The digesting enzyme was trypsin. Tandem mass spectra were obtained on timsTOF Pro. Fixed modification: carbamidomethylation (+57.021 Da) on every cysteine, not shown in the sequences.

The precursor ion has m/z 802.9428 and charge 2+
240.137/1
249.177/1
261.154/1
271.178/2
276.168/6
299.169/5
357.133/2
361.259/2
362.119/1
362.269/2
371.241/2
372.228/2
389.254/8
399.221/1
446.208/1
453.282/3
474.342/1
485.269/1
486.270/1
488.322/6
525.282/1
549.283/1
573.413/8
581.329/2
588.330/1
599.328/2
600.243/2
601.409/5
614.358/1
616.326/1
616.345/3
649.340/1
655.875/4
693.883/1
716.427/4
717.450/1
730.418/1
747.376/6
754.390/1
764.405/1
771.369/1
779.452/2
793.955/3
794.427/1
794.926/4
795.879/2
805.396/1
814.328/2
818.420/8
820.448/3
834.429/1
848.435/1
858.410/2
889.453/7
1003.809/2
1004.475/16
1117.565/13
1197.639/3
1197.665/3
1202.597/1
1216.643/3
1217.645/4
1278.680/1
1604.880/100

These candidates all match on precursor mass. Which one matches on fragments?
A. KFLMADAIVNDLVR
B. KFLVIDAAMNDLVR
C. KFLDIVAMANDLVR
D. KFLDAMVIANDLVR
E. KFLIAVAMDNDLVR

Selected: B, KFLVIDAAMNDLVR.

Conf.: 99%
Explained peaks: {"616.35": "y5+", "747.38": "y6+", "818.42": "y7+", "889.45": "y8+", "1004.48": "y9+", "1117.57": "y10+", "1216.64": "y11+", "276.17": "b2+", "389.25": "b3+", "488.32": "b4+", "601.41": "b5+", "716.43": "b6+", "485.27": "y4-NH3+", "371.24": "b3-H2O+", "372.23": "b3-NH3+", "486.27": "b9-H2O++", "361.26": "a3+", "573.41": "a5+", "793.96": "precursor-H2O++", "794.43": "precursor-NH3++", "1604.88": "precursor+", "399.22": "internal VIDA", "1217.65": "y11+ isotope"}